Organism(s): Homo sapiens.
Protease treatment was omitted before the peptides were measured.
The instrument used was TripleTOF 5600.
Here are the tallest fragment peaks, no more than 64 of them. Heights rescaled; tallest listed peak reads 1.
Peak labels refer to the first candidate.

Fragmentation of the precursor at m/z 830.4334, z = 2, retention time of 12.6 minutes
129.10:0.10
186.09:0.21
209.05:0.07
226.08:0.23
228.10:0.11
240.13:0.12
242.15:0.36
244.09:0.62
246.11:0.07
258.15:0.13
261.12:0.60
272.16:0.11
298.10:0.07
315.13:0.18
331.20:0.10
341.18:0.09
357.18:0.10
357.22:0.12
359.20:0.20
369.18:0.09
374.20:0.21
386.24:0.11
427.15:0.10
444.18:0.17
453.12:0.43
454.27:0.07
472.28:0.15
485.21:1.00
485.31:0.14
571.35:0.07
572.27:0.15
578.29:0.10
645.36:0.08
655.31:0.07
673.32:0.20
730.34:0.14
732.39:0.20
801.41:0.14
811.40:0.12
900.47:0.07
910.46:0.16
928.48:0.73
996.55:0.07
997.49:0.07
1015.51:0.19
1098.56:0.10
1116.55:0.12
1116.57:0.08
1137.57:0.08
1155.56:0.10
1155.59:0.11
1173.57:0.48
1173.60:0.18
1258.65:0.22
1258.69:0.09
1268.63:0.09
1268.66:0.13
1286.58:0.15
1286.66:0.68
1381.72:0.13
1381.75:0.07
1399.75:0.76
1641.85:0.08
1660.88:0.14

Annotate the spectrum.
- 228.10: int(STG-H2O)
- 240.13: int(EK-H2O)
- 242.15: int(IQ)
- 244.09: y2-NH3
- 246.11: int(STG)
- 258.15: int(EK)
- 261.12: y2
- 272.16: int(TGL)
- 357.18: y3-NH3
- 359.20: int(STGL)
- 374.20: y3
- 578.29: b12-H2O++
- 645.36: y6
- 655.31: b6-H2O
- 673.32: b6
- 730.34: b7
- 732.39: y7
- 811.40: b8-H2O
- 910.46: b9-H2O
- 928.48: b9
- 997.49: b10-H2O
- 1015.51: b10
- 1098.56: b11-H2O
- 1116.55: b11
- 1155.56: b12-H2O
- 1173.57: b12
- 1268.66: b13-H2O
- 1286.66: b13
- 1381.72: b14-H2O
- 1399.75: b14

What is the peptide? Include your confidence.
SQEEKAGVVSTGLIQN [0.99]

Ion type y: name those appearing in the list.
y2, y3, y6 and y7.

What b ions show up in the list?
b6, b7, b9, b10, b11, b12, b13 and b14.

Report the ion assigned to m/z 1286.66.
At m/z 1286.66: b13, corresponding to the first 13 residues (SQEEKAGVVSTGL), charge 1+.